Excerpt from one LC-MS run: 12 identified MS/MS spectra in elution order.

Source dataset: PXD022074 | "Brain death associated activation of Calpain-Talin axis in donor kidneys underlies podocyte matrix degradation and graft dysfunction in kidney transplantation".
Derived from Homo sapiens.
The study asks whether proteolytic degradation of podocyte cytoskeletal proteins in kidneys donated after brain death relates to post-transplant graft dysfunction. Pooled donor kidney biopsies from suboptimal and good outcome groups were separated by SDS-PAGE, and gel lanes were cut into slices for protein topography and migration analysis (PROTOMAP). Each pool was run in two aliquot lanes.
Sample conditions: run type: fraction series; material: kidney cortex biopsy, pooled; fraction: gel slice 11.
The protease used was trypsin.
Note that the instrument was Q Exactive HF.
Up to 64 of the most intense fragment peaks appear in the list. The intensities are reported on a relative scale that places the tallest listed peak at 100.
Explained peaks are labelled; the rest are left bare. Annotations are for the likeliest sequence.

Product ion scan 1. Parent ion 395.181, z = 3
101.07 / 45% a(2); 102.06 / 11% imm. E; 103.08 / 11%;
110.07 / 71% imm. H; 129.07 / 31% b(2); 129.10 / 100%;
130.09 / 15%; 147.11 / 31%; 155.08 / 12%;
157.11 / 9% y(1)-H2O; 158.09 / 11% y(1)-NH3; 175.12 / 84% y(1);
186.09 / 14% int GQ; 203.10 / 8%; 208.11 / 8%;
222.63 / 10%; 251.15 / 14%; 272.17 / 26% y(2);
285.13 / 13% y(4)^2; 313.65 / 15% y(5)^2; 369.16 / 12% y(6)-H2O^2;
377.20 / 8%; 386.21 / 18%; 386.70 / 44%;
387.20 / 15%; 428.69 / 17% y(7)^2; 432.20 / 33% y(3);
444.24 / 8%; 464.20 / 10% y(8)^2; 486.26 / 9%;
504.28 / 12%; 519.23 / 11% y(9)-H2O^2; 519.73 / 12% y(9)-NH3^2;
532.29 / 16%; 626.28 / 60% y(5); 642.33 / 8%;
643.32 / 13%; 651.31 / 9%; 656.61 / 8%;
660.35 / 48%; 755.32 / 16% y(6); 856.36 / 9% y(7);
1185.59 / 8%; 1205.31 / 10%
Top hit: AGQATEGHC[+57.0215]PR
Certainty: 99%
Molecular formula: C46H74N18O17S; Calculated mass: 1182.5200 Da; From protein: Selenocysteine-specific elongation factor (EEFSEC, P57772); Order not fixed by the main ion series: A1-G2

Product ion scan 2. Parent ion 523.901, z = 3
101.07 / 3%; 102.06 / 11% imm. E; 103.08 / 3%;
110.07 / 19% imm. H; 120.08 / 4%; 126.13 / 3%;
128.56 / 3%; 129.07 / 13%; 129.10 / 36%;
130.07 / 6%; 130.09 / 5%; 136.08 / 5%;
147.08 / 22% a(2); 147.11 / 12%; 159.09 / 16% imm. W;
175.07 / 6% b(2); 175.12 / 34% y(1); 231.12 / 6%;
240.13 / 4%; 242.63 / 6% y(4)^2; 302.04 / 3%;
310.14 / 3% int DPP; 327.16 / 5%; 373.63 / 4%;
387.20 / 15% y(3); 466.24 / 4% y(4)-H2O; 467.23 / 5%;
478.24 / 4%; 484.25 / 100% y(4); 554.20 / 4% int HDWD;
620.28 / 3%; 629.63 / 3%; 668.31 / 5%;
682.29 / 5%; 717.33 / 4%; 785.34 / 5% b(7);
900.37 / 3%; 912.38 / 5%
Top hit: SSTEKHDWDPPDR
Certainty: 90%
Molecular formula: C66H96N20O25; Calculated mass: 1568.6855 Da; From protein: Sorbin and SH3 domain-containing protein 2 (SORBS2, O94875); Order not fixed by the main ion series: T3-D7, W8-D9, P11-D12

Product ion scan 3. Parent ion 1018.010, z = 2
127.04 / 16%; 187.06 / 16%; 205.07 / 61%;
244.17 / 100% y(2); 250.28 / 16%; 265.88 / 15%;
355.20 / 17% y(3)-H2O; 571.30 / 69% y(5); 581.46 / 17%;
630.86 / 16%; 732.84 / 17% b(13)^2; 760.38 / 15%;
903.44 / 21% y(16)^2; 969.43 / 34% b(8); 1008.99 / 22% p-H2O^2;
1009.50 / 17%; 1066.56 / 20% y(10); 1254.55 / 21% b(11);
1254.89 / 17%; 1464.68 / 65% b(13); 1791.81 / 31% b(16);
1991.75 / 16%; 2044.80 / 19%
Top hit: TQHETTRDPSTPLPTEPK
Certainty: 90%
Molecular formula: C86H139N25O32; Calculated mass: 2034.0018 Da; From protein: Solute carrier family 23 member 1 (SLC23A1, Q9UHI7); Order not fixed by the main ion series: T1-Q2, H3-D8, P9-T11, P12-L13, P14-E16, P17-K18

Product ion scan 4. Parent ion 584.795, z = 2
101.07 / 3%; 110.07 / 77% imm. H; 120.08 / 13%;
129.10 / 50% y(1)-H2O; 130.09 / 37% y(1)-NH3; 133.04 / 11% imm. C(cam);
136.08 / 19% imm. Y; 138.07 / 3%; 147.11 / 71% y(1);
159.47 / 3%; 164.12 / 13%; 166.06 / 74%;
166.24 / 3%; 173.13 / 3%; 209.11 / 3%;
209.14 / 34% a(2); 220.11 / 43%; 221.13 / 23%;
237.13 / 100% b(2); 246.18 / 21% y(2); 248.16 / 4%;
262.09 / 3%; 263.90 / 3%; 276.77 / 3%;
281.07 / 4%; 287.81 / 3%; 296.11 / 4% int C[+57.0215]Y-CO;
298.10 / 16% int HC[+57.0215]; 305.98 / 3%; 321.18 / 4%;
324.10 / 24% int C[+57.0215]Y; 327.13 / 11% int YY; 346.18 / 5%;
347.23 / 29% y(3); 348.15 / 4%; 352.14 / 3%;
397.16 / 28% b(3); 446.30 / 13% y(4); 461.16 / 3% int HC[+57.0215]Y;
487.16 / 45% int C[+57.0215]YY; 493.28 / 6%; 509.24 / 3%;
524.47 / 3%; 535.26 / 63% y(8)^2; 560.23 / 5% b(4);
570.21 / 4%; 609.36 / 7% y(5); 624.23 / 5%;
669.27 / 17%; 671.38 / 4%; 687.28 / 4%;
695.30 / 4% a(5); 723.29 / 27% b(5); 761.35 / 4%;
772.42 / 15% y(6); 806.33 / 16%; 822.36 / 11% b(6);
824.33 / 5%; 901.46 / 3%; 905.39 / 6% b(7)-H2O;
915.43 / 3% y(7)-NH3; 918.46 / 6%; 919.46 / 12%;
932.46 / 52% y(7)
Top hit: VHC[+57.0215]YYVTVK
Certainty: 99%
Molecular formula: C54H81N13O14S; Calculated mass: 1167.5747 Da; From protein: Peroxisomal acyl-coenzyme A oxidase 2 (ACOX2, Q99424); Order not fixed by the main ion series: none

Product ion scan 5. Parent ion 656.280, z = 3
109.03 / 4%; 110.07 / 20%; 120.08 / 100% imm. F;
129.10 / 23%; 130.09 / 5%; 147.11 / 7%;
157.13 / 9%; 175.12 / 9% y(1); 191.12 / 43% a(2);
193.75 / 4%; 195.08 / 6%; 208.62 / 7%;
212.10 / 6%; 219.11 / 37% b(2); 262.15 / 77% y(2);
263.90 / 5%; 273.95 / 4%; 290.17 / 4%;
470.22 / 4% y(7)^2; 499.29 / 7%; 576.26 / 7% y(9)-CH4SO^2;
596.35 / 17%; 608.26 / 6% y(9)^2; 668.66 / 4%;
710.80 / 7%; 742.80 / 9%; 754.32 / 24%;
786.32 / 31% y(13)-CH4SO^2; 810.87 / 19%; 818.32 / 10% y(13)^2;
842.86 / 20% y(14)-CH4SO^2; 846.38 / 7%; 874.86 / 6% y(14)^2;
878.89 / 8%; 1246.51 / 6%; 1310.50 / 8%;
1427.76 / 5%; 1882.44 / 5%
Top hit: FALSAM[+15.9949]DM[+15.9949]EQRDYDSR
Certainty: 90%
Molecular formula: C80H123N23O31S2; Calculated mass: 1965.8197 Da; From protein: Glutaminase kidney isoform, mitochondrial (GLS, O94925); Order not fixed by the main ion series: F1-A2, S4-D7, M8-E9, Q10-D14

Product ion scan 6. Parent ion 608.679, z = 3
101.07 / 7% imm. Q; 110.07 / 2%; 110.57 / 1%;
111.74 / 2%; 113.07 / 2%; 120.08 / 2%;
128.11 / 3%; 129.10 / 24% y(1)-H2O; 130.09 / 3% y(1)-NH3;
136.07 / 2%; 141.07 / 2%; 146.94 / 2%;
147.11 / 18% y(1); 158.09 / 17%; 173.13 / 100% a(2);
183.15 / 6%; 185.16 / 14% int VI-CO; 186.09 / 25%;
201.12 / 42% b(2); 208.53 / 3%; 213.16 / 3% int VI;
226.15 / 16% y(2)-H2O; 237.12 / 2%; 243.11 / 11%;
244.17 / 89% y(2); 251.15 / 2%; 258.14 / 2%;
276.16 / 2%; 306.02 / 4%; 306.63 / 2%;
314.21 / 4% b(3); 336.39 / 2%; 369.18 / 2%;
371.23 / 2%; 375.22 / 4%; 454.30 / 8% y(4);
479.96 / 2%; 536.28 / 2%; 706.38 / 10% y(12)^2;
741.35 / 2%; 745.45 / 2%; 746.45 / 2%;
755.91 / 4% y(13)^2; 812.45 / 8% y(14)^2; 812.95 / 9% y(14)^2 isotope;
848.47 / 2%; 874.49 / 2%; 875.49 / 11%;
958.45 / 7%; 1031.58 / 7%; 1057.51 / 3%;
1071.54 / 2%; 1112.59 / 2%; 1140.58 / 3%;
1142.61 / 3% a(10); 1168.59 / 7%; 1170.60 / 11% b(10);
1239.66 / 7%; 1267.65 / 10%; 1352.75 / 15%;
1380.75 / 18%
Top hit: TVIVTQEQRDTVPIPK
Certainty: 90%
Molecular formula: C80H138N22O26; Calculated mass: 1823.0153 Da; From protein: Phosphoenolpyruvate carboxykinase, cytosolic [GTP] (PCK1, P35558); Order not fixed by the main ion series: T1-V2, T5-D10, T11-V12, P13-I14

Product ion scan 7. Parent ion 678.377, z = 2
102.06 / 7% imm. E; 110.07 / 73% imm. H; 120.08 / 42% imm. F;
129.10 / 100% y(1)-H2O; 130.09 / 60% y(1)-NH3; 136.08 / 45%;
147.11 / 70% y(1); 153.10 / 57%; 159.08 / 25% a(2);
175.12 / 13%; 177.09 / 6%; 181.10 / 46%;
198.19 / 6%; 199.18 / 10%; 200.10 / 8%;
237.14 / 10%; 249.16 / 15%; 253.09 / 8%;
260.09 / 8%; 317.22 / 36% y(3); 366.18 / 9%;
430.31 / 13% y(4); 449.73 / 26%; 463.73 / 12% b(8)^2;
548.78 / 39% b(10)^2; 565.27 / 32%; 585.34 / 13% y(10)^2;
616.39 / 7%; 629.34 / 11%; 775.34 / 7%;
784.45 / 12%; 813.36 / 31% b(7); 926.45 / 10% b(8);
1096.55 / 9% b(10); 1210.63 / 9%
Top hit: GEAFDRHLLGLK
Certainty: 98%
Molecular formula: C61H98N18O17; Calculated mass: 1354.7357 Da; From protein: Carnitine O-acetyltransferase (CRAT, P43155); Order not fixed by the main ion series: G1-E2, A3-H7

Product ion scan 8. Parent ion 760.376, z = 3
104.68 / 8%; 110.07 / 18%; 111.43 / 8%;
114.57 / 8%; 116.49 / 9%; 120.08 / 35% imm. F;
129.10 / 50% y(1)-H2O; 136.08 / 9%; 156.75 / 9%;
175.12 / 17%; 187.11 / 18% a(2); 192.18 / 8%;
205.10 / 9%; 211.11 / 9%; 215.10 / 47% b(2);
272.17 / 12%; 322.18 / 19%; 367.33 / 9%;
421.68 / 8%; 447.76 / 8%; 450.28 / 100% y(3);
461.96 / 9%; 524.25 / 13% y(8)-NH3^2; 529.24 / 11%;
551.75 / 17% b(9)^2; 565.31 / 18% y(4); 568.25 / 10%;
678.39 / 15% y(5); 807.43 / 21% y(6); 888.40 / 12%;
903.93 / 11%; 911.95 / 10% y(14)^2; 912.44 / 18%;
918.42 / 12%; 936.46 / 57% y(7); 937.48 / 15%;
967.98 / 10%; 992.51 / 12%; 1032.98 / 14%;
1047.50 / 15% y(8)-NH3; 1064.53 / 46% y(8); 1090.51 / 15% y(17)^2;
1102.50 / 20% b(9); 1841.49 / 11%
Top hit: VDLENRC[+57.0215]QSLQEELDFRK
Certainty: 99%
Molecular formula: C95H155N29O34S; Calculated mass: 2278.1012 Da; From protein: Lamin-B2 (LMNB2, Q03252); Order not fixed by the main ion series: L3-E4, N5-S9, F16-K18

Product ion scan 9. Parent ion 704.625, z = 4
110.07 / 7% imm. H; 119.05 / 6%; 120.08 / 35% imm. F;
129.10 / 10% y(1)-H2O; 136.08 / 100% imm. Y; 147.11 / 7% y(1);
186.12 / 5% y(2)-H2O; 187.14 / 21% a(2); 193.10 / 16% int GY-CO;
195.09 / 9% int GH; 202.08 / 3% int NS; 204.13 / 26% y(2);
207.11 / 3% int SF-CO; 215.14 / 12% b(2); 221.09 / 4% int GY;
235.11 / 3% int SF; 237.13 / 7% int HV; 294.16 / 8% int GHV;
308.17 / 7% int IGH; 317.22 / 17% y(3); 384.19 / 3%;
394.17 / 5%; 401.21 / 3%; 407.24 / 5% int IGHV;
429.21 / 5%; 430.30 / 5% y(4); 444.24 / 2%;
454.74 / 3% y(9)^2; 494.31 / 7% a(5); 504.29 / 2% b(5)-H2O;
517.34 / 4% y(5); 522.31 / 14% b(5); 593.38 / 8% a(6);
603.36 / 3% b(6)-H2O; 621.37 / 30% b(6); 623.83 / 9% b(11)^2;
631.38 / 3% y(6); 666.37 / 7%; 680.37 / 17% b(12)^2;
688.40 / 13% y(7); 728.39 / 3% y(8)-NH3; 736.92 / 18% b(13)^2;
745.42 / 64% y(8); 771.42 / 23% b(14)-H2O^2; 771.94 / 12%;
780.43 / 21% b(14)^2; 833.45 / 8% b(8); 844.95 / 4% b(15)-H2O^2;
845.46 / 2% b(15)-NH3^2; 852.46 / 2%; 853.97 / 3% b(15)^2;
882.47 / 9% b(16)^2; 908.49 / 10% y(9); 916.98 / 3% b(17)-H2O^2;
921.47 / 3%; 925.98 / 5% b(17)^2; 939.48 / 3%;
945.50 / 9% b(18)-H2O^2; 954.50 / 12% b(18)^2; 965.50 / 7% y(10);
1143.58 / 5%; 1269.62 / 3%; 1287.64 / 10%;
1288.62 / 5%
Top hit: TLIGHVPDQREIISFGSGYGGNSLLGK
Certainty: 99%
Molecular formula: C125H199N35O39; Calculated mass: 2814.4664 Da; From protein: Phosphoenolpyruvate carboxykinase [GTP], mitochondrial (PCK2, Q16822); Order not fixed by the main ion series: T1-L2, I3-H5, P7-D8, Q9-E11

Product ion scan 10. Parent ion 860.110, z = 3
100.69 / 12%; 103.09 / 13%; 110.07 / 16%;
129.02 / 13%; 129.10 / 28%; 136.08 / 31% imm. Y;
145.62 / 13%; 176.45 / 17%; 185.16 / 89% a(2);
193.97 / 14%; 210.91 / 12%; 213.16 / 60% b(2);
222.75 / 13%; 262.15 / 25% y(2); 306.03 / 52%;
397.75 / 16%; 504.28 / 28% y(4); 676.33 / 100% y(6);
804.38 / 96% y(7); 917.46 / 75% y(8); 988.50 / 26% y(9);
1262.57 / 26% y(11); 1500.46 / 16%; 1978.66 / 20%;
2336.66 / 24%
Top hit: LVYADTIKDLLANC[+57.0215]AIQGDLESR
Certainty: 90%
Molecular formula: C111H184N30O38S; Calculated mass: 2577.3109 Da; From protein: Acyl-coenzyme A thioesterase 11 (ACOT11, Q8WXI4); Order not fixed by the main ion series: L1-V2, Y3-A12, N13-C14, G18-D19, L20-E21, S22-R23

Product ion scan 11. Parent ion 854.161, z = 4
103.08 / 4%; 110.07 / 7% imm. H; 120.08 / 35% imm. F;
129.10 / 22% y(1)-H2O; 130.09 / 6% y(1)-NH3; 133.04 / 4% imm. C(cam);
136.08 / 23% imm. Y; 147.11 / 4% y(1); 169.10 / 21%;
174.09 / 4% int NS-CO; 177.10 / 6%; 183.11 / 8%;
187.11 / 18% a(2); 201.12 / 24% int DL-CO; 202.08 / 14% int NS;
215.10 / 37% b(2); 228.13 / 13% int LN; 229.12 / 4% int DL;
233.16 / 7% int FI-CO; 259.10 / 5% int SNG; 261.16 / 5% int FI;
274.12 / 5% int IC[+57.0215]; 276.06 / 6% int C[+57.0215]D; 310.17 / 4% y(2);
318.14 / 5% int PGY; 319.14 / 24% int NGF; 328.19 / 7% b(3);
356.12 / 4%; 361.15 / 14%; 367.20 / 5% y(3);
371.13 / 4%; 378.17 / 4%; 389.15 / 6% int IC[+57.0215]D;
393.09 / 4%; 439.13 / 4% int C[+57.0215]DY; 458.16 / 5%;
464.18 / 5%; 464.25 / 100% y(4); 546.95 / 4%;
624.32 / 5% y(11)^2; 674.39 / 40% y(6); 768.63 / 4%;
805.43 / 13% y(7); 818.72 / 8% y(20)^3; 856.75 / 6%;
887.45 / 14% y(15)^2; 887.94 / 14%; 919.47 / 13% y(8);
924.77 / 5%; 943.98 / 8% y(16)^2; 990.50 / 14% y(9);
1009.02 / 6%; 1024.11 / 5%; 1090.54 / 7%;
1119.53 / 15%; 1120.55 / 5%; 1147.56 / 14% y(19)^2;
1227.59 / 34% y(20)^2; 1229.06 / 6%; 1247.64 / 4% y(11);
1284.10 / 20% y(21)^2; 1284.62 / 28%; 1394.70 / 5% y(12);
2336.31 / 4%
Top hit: VDLNSNGFIC[+57.0215]DYELHELFKEANMPLPGYK
Certainty: 99%
Molecular formula: C154H229N37O47S2; Calculated mass: 3412.6108 Da; From protein: Plastin-3 (PLS3, P13797); Order not fixed by the main ion series: V1-D2, N4-F8, D11-E13, H15-L17, K19-E20, P24-L25

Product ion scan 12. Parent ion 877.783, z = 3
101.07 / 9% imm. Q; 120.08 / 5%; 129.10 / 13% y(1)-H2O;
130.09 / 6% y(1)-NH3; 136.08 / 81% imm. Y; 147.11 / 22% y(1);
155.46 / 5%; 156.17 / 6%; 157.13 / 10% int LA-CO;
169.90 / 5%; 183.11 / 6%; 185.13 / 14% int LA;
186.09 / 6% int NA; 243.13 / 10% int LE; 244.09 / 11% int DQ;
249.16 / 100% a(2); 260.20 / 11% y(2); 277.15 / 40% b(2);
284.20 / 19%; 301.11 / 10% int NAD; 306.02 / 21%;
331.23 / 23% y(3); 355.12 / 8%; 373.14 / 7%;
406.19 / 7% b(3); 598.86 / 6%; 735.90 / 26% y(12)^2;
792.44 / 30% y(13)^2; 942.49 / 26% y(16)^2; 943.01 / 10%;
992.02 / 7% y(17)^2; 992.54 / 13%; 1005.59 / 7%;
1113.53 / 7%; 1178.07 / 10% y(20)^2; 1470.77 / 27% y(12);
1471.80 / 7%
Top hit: YLEDQVNADLPC[+57.0215]EIEREILALK
Certainty: 90%
Molecular formula: C115H187N29O39S; Calculated mass: 2630.3262 Da; From protein: Phosphoenolpyruvate carboxykinase, cytosolic [GTP] (PCK1, P35558); Order not fixed by the main ion series: Y1-L2, D4-Q5, N7-D9, P11-L19